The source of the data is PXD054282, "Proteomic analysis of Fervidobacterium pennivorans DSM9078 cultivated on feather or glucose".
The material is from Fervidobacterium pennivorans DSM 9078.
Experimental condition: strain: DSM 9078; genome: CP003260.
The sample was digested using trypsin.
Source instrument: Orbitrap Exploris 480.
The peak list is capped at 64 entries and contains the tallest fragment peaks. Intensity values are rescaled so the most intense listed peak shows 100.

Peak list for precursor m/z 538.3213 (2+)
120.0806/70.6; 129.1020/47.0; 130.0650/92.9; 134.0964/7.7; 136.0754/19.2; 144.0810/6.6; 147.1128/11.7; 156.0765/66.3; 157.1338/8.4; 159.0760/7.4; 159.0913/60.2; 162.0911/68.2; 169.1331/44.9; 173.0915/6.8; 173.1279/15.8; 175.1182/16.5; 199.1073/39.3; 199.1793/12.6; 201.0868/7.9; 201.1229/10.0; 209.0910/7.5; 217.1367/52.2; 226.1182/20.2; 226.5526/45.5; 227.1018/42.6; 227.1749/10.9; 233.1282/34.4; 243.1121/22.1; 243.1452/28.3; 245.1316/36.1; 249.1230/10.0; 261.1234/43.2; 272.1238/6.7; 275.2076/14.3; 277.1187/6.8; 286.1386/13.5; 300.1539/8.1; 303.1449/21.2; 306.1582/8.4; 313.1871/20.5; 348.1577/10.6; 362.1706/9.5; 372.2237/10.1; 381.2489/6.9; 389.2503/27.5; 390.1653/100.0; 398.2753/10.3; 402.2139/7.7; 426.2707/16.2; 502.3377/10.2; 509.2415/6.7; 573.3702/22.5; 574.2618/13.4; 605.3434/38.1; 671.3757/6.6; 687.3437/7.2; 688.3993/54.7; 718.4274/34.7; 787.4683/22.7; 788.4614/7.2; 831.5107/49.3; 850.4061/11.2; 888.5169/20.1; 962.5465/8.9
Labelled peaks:
* 175.1182 = y1
* 217.1367 = a2
* 245.1316 = b2
* 306.1582 = y2
* 402.2139 = y3-17
* 605.3434 = y5
* 718.4274 = y6
* 831.5107 = y7
* 962.5465 = y8
Sequence: LMLISVLMR
How sure: secure, 99%
Other contenders: none close
Formula: C48H90N12O11S2
Calculated mass: 1074.6293 Da
Precursor error: -1.2 ppm
Matched intensity: 16%
Species: Fervidobacterium pennivorans
Order not shown by the fragments: S5-L7